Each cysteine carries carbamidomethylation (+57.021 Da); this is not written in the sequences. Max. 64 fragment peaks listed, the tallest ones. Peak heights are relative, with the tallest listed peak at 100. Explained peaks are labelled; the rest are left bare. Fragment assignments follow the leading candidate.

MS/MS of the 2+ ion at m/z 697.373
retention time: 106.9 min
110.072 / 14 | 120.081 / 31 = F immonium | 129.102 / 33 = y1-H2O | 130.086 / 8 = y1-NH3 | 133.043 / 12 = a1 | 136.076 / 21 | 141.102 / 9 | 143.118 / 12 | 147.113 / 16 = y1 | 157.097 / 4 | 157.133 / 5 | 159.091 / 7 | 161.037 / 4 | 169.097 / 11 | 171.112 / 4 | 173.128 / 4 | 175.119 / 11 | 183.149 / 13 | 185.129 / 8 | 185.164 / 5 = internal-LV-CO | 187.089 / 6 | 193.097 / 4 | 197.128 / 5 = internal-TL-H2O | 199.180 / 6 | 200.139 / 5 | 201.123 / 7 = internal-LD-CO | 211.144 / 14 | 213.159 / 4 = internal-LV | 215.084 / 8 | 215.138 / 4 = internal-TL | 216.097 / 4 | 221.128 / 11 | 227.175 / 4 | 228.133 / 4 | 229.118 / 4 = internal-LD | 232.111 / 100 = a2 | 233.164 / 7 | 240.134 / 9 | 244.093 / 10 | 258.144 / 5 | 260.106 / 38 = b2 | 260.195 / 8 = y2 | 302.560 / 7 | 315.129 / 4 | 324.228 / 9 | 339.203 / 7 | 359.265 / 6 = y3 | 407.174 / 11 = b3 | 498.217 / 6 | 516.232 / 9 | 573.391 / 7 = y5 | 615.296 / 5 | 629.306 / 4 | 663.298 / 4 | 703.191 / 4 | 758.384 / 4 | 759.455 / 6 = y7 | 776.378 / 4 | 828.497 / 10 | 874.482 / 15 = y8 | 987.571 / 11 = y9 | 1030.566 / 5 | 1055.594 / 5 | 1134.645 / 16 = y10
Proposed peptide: CVFLDADTLVLK (confident)
Modified residues: only the fixed ones
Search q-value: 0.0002
Species: Tenebrio molitor
Neutral mass: 1392.731 Da
Stretches of unproven order: C1-V2, A6-D7, T8-L9

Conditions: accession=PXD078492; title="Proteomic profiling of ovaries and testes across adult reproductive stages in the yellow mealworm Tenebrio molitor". Biological source: Tenebrio molitor. Sample conditions: material: ovary; time: 1 days post-eclosion. Peptides were generated by digestion with trypsin. Instrument: Q Exactive HF; fragmentation: HCD.